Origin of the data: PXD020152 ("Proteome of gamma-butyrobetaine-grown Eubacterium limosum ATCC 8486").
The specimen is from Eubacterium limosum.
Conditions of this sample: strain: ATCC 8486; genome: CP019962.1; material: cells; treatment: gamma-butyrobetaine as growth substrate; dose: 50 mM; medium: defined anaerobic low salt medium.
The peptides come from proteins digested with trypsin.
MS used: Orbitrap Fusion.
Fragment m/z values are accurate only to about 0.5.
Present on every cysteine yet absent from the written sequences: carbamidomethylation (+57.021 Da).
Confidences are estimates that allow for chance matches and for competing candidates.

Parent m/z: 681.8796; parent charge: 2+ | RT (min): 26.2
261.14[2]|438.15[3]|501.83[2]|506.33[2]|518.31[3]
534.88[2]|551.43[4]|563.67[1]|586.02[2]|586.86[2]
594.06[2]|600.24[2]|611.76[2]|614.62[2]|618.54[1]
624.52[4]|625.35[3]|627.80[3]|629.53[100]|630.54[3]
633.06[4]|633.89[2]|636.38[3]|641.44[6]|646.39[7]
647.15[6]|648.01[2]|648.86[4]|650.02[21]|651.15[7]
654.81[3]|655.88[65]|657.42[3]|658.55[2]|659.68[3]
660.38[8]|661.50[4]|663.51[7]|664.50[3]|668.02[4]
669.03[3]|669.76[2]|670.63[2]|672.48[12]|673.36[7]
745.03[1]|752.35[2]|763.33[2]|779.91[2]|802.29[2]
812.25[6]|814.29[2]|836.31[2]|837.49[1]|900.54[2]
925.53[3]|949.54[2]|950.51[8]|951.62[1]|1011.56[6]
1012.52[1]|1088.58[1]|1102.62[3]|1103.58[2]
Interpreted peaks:
- y3 +YQK, 438.15
- y5 +VL, 650.02
- y6 +L, 763.33
- y9 +TTH, 1102.62
- b7, 812.25
- b8 +L, 925.53
- p-18^2, 672.48
- y5 M+1, 651.15
- y9 M+1, 1103.58
Hits:
- M(ox)LTTHLVLYQK (90%)
Calculated monoisotopic mass: 1361.7377 Da; Bond coverage: 5 of 10; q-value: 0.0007; Protein match: Carbon monoxide dehydrogenase (B2M23_08405, A0AAC9W347); Organism: Eubacterium limosum; Observed mass: 1361.745 Da